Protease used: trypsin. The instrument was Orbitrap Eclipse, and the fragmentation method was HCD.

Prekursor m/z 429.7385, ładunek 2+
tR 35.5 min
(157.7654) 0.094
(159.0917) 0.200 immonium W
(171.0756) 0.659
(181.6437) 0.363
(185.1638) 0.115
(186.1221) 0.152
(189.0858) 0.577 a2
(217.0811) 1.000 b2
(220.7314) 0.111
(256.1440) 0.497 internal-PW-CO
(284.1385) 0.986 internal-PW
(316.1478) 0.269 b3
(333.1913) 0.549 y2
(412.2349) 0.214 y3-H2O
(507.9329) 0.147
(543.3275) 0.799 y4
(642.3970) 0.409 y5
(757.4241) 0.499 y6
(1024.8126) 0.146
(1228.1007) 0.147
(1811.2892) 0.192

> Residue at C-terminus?
Lysine, symbol K.

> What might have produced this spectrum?
TDVLPWK (secure)

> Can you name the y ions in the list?
y2, y4, y5 and y6.